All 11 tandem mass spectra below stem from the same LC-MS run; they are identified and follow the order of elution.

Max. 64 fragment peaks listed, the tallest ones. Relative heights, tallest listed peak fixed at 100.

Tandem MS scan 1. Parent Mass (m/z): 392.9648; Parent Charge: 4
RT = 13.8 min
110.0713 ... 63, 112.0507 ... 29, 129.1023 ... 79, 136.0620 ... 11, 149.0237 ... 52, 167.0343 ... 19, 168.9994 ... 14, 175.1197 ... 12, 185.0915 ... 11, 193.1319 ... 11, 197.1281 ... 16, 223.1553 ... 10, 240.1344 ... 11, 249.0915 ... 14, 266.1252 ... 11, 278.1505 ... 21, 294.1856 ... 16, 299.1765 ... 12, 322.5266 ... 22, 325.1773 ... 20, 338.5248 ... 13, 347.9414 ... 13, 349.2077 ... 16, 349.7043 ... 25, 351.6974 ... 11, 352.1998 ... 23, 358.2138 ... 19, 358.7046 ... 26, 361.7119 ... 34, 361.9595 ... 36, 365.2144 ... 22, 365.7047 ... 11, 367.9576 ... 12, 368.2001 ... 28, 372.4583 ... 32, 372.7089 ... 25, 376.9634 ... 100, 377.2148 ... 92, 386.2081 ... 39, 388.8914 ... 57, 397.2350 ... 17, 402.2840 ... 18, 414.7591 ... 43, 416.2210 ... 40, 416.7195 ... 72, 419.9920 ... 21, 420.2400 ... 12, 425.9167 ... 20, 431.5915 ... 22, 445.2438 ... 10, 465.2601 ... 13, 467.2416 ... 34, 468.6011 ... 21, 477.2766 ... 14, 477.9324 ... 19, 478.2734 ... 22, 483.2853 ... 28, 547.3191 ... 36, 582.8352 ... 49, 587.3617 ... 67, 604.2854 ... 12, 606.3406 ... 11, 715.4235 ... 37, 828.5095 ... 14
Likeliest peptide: M(ox)EKAGAHLQGGAKRV (confidence 99%)
Peak identities: y3 = 402.28, y6 = 587.36, y6^2 = 294.19, y7 = 715.42, y7^2 = 358.21, y8 = 828.51, y8^2 = 414.76, y9^2 = 483.29, y9^3 = 322.53, y11^2 = 547.32, y11^3 = 365.21, y12^2 = 582.84, y12^3 = 388.89, y13^3 = 431.59, b6 = 604.29, y3-NH3^2 = 193.13, y7-NH3^2 = 349.70, a2 = 249.09, parent-CH4SO^4 = 376.96, internal GAH = 266.13, immonium H = 110.07, parent-CH4SO^4 13C = 377.21

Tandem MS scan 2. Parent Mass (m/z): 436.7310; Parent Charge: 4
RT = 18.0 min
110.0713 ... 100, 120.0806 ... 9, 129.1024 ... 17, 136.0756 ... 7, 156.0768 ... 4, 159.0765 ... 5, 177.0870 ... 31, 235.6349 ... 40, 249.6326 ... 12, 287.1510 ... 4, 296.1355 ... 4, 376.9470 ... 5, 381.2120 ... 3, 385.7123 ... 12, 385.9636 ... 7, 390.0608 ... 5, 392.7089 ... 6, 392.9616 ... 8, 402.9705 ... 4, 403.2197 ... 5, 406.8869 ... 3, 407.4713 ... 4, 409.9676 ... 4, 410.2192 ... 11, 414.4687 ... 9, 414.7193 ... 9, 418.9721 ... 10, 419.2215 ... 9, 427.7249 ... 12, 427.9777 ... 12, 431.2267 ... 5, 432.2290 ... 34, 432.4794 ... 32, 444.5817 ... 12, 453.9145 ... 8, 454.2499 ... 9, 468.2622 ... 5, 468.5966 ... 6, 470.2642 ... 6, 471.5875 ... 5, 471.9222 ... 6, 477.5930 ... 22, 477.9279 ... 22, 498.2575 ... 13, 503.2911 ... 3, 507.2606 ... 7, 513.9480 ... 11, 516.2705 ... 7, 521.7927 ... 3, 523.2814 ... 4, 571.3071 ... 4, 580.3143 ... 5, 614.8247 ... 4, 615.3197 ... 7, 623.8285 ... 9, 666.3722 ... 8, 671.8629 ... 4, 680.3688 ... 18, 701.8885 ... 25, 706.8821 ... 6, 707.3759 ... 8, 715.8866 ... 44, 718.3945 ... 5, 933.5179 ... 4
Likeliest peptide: FRGHSKTREFLAHSA (confidence 99%)
Peak identities: y2 = 177.09, y9^2 = 516.27, y10^2 = 580.31, b4 = 498.26, b4^2 = 249.63, b10^2 = 623.83, b11^2 = 680.37, b11^3 = 453.91, b12^2 = 715.89, b12^3 = 477.59, b13^3 = 523.28, y2-H2O = 159.08, y3-H2O = 296.14, y9-H2O^2 = 507.26, y10-H2O^2 = 571.31, b2-NH3 = 287.15, b10-H2O^2 = 614.82, b12-H2O^2 = 706.88, b12-NH3^2 = 707.38, a4 = 470.26, parent-H2O^4 = 432.23, parent-NH3^4 = 432.48, immonium H = 110.07, immonium F = 120.08, b11^3 13C = 454.25, b12^3 13C = 477.93

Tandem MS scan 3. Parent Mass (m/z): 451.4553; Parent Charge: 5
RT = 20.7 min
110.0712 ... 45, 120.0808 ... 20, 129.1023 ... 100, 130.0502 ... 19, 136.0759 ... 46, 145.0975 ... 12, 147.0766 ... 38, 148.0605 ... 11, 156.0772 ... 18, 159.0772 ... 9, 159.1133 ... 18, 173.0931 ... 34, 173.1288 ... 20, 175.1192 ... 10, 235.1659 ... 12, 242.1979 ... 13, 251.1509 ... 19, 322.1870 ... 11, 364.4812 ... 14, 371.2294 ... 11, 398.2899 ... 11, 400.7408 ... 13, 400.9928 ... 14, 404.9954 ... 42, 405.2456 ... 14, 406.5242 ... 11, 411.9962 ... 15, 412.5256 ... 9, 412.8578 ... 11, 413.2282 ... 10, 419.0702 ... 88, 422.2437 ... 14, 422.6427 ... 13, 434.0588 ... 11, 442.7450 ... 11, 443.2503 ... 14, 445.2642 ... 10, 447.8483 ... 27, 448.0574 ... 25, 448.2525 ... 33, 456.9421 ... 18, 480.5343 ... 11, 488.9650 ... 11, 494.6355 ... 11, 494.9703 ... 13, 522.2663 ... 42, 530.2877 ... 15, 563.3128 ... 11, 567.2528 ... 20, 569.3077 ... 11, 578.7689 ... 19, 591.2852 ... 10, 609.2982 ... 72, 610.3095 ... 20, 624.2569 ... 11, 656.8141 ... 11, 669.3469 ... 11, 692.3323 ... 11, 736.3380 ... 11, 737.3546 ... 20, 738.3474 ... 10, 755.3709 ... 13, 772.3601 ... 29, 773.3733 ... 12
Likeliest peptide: RIKATNNKGKEKIYSAERF (confidence 90%)
Peak identities: y2 = 322.19, y4 = 522.27, y5 = 609.30, y6 = 772.36, b3 = 398.29, b4^2 = 235.17, b10^3 = 371.23, b12^3 = 456.94, b13^3 = 494.64, y5-H2O = 591.29, a2 = 242.20, parent-H2O^5 = 447.85, immonium F = 120.08, immonium Y = 136.08, b13^3 13C = 494.97

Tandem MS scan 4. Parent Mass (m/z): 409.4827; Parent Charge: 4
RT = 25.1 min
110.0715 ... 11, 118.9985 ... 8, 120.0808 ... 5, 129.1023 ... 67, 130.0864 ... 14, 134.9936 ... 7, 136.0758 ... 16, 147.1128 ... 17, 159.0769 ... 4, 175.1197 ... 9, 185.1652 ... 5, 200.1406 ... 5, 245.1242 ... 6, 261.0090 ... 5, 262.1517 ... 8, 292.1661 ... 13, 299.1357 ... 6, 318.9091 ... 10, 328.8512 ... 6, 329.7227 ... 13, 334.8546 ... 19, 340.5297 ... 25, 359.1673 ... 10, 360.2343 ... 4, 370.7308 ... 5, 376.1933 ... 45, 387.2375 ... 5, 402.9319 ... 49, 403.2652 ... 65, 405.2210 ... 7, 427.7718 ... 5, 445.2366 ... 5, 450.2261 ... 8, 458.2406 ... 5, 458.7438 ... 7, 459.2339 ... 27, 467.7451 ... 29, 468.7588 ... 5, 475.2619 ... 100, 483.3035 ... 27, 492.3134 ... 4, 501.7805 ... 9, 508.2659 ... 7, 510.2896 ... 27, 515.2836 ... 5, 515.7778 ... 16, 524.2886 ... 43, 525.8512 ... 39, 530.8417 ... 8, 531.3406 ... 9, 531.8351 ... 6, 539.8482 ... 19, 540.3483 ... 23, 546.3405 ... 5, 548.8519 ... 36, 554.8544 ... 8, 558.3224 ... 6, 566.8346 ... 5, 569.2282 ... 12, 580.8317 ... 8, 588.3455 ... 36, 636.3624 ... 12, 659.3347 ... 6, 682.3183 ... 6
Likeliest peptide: HRDVKPSNILVNSR (confidence 99%)
Peak identities: y1 = 175.12, y2 = 262.15, y3 = 376.19, y4 = 475.26, y5 = 588.35, b4 = 508.27, b5 = 636.36, b8^2 = 467.75, b9^2 = 524.29, b10^2 = 580.83, y2-NH3 = 245.12, y3-NH3 = 359.17, y4-NH3 = 458.24, b8-H2O^2 = 458.74, b8-NH3^2 = 459.23, b9-H2O^2 = 515.28, b9-NH3^2 = 515.78, parent-NH3^4 = 405.22, internal PSN = 299.14, immonium H = 110.07

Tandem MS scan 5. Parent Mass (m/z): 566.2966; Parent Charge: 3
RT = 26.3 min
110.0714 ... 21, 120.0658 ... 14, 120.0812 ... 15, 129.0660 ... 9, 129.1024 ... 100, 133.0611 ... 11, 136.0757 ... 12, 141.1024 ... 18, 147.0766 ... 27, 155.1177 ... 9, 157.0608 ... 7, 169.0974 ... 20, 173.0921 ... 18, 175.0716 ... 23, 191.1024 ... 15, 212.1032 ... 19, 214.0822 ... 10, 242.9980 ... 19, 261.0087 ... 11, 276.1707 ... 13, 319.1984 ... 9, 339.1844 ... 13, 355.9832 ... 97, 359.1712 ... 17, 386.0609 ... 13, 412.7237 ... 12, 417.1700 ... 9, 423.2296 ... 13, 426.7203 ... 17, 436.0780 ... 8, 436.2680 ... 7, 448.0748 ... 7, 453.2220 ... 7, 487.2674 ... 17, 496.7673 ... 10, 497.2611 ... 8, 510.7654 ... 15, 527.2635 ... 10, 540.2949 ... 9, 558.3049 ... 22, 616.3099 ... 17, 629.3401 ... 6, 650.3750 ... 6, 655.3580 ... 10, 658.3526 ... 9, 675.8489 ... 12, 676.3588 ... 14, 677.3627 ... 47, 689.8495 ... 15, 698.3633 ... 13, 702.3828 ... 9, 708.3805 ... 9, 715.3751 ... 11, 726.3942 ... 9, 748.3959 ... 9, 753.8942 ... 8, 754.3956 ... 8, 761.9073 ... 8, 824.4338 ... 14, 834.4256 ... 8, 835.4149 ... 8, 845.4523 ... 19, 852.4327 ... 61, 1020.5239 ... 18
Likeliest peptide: SSGNAKIGHPAPNFKAT (confidence 99%)
Peak identities: y1 = 120.07, y2 = 191.10, y3 = 319.20, y6 = 677.36, y6^2 = 339.18, y7 = 748.40, y8 = 845.45, y8^2 = 423.23, y15^2 = 761.91, b2 = 175.07, b5 = 417.17, b7 = 658.35, b8 = 715.38, b9 = 852.43, b9^2 = 426.72, b11 = 1020.52, b11^2 = 510.77, b13^2 = 616.31, b14^2 = 689.85, b15^2 = 753.89, y2-H2O = 173.09, b2-H2O = 157.06, b3-H2O = 214.08, b9-H2O = 834.43, a2 = 147.08, a9 = 824.43, internal PA-CO = 141.10, internal PA = 169.10, internal PN = 212.10, internal FK = 276.17, internal PNF = 359.17, internal KIGH = 436.27, internal PNFK = 487.27, internal PAPNF = 527.26, internal PNFKA = 558.30, internal PAPNFK = 655.36, immonium H = 110.07, immonium F = 120.08, b15^2 13C = 754.40

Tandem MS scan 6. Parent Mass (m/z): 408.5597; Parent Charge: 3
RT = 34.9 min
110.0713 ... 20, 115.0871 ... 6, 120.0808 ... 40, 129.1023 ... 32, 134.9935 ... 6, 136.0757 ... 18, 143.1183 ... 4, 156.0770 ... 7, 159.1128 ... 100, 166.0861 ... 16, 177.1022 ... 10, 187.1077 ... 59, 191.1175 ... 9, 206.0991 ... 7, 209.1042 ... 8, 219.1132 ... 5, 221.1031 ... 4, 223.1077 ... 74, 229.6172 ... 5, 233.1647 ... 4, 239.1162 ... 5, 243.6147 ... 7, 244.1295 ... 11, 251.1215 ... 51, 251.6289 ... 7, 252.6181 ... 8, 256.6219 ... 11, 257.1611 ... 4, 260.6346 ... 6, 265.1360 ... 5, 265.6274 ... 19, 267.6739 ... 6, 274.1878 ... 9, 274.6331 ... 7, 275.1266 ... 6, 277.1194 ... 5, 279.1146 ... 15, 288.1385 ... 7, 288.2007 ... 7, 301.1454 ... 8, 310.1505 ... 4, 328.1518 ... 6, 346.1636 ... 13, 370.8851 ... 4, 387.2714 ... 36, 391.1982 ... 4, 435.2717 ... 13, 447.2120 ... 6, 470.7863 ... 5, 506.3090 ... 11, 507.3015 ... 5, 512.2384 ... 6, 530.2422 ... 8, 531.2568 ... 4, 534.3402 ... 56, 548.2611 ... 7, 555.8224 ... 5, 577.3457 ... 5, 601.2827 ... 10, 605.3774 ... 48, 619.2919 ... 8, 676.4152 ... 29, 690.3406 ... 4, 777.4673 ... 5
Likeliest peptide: AHHTTAAFIRV (confidence 99%)
Peak identities: y2 = 274.19, y3 = 387.27, y4 = 534.34, y4^2 = 267.67, y5 = 605.38, y6 = 676.42, y7 = 777.47, b2 = 209.10, b3 = 346.16, b4 = 447.21, b5 = 548.26, b5^2 = 274.63, b6 = 619.29, b6^2 = 310.15, b7 = 690.34, y2-NH3 = 257.16, b3-H2O = 328.15, b5-H2O = 530.24, b5-H2O^2 = 265.63, b6-H2O = 601.28, b6-H2O^2 = 301.15, internal TAA = 244.13, internal TAAF = 391.20, immonium H = 110.07, immonium F = 120.08

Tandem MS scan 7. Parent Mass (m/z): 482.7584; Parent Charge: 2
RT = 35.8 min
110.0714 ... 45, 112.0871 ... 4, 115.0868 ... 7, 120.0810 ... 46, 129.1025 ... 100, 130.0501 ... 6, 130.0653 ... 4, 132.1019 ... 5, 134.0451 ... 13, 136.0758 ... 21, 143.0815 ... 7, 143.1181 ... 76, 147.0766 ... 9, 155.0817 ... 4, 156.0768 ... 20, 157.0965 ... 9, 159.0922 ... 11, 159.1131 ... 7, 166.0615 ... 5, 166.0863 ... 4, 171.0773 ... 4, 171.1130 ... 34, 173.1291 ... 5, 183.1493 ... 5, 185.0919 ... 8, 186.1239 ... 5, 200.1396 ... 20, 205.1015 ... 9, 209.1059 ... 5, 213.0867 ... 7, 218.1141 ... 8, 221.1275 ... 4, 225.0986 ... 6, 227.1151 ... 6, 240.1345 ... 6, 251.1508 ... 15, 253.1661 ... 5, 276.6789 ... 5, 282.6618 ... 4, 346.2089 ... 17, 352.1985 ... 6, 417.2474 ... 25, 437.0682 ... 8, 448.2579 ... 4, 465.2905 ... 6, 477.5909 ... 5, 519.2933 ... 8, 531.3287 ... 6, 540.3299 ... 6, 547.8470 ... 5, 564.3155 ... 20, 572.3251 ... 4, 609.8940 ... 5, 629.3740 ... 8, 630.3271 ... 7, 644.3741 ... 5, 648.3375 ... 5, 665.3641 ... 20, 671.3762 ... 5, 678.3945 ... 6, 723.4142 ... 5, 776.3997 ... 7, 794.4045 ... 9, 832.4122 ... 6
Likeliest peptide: GLETFAKAQ (confidence 99%)
Peak identities: y1 = 147.08, y2 = 218.11, y3 = 346.21, y4 = 417.25, y5 = 564.32, y5^2 = 282.66, y6 = 665.36, y7 = 794.40, b2 = 171.11, y1-NH3 = 130.05, y6-NH3 = 648.34, y7-H2O = 776.40, a2 = 143.12, internal TFAK = 448.26, immonium F = 120.08

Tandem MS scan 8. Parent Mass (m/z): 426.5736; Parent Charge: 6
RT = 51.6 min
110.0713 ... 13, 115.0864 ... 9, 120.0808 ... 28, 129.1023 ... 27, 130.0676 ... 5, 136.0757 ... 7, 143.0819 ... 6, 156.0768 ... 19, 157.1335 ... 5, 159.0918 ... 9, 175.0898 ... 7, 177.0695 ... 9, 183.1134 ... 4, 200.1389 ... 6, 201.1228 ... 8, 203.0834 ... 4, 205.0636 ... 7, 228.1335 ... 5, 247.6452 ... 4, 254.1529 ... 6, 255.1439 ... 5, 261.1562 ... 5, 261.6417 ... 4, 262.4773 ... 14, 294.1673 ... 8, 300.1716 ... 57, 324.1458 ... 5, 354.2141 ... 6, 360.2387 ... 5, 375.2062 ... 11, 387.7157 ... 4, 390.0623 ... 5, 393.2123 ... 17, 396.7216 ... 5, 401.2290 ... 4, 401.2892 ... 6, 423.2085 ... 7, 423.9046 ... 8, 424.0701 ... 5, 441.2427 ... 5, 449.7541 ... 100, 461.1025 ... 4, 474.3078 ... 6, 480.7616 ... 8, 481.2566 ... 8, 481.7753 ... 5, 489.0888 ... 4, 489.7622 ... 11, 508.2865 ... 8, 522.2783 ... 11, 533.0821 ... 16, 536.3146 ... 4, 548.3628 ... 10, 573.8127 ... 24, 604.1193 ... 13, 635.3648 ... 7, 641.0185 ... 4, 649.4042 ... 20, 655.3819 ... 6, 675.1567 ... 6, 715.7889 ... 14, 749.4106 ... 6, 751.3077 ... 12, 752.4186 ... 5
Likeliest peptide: RHEVININLKNKPEWFFKKN (confidence 90%)
Peak identities: y2 = 261.16, y4 = 536.31, b2 = 294.17, b3 = 423.21, b4 = 522.28, b4^2 = 261.64, b5 = 635.36, b6 = 749.41, b6^2 = 375.21, immonium H = 110.07, immonium F = 120.08, immonium W = 159.09

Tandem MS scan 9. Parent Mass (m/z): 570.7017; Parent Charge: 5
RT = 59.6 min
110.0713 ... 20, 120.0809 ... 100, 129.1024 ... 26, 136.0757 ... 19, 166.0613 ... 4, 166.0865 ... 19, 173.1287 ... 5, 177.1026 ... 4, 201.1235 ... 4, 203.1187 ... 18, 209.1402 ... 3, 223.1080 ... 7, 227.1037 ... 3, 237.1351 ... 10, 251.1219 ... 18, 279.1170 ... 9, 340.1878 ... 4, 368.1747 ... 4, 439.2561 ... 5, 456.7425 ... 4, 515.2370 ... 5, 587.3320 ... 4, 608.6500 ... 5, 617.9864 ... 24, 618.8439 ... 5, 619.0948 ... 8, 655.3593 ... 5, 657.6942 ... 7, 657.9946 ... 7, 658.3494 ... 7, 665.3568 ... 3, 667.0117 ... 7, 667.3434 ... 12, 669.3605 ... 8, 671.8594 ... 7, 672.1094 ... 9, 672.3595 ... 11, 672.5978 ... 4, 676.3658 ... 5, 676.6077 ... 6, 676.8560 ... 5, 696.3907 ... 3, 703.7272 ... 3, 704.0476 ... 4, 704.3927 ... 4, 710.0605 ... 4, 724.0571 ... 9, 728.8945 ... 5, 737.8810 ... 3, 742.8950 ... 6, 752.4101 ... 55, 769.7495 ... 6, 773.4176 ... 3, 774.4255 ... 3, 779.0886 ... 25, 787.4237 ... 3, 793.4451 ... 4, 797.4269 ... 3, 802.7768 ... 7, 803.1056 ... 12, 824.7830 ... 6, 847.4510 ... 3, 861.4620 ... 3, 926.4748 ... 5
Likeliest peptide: FMVHPEYRPKRPANQFVPRLYGF (confidence 90%)
Peak identities: y1 = 166.09, y2 = 223.11, y5 = 655.36, y6 = 752.41, y17^3 = 703.73, y19^3 = 779.09, y20^3 = 824.78, b2 = 279.12, b15^2 = 926.47, b15^3 = 617.99, b16^3 = 667.01, a2 = 251.12, internal VH-CO = 209.14, internal PE = 227.10, internal VH = 237.14, internal MVH = 368.17, internal PRLYG = 587.33, immonium H = 110.07, immonium F = 120.08, immonium Y = 136.08, b16^3 13C = 667.34

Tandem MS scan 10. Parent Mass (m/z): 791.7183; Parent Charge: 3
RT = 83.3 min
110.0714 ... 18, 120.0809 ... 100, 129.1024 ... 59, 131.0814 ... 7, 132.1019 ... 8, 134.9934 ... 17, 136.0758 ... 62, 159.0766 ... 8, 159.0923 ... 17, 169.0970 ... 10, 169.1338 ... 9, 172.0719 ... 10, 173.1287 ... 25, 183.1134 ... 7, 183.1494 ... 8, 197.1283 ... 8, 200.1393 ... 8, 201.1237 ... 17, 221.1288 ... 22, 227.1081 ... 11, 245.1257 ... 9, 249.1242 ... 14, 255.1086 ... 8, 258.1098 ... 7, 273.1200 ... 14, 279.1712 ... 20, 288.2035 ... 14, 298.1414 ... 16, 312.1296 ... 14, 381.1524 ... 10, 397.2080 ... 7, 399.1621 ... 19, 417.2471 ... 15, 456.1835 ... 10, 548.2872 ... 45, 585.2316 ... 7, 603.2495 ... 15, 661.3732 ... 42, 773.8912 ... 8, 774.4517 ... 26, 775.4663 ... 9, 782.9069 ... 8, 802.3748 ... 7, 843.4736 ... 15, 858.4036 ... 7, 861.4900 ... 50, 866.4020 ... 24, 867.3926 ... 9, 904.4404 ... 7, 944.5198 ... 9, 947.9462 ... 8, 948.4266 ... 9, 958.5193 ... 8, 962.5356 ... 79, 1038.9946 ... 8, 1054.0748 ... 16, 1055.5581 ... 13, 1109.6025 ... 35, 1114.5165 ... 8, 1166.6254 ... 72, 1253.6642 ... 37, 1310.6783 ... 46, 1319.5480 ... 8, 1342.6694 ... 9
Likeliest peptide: DLDRNKDQEVNFQEYVTFL (confidence 90%)
Peak identities: y1 = 132.10, y2 = 279.17, b9 = 1114.52, b14^2 = 866.40, b17-H2O^2 = 1038.99, a2 = 201.12, immonium F = 120.08, immonium Y = 136.08
Probably mixed in: GGGTGSGFTSLLMERL, charge 2, m/z 791.90; its peaks: b3 = 172.07, b4 = 273.12, y2 = 288.20, y3 = 417.25, y4 = 548.29, y5 = 661.37, y6 = 774.45, y7 = 861.49, y8 = 962.54, y9 = 1109.60, y10 = 1166.63, y11 = 1253.66, y12 = 1310.68

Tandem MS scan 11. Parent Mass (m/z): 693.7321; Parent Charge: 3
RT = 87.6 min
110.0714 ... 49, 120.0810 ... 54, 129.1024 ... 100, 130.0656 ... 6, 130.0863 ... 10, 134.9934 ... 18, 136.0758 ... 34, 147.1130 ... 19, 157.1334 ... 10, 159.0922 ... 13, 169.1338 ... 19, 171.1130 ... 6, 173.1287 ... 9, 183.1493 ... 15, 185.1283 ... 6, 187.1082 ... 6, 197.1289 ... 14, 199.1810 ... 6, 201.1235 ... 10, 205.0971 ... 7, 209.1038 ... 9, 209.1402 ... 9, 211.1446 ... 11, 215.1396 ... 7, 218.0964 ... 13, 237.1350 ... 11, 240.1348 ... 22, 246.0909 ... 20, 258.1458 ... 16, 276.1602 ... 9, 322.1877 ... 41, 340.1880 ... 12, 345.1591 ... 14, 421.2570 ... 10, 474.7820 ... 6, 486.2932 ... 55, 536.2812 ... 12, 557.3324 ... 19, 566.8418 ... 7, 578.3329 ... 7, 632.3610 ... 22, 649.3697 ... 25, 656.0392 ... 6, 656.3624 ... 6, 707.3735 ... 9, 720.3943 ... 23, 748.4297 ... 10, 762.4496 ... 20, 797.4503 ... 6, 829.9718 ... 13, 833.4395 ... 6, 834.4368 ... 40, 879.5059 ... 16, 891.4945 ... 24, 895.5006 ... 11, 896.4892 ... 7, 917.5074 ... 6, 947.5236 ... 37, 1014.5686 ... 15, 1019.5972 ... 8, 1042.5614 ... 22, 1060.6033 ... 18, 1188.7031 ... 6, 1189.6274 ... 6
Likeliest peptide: LAHVDLIEKLLNYAPLEK (confidence 99%)
Peak identities: y1 = 147.11, y2 = 276.16, y4 = 486.29, y5 = 557.33, y6 = 720.39, y7 = 834.44, y8 = 947.52, y9 = 1060.60, y10 = 1188.70, y14^2 = 829.97, y15^2 = 879.51, y16^3 = 632.36, y17^3 = 656.04, b2 = 185.13, b3 = 322.19, b4 = 421.26, b5 = 536.28, b6 = 649.37, b7 = 762.45, b8 = 891.49, b9 = 1019.60, b10^2 = 566.84, b14^2 = 797.45, y1-H2O = 129.10, y1-NH3 = 130.09, y2-H2O = 258.15, y2-NH3^2 = 130.07, a2 = 157.13, internal PL-CO = 183.15, internal AH = 209.10, internal HV-CO = 209.14, internal PL = 211.14, internal HV = 237.14, internal PLE = 340.19, immonium H = 110.07, immonium Y = 136.08

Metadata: Organisms in this study: Escherichia coli and Homo sapiens. Experimental condition: strain: A549; material: cells. Enzyme field: none; sample not digested. Note that the data were acquired on Orbitrap Exploris 480 with HCD fragmentation.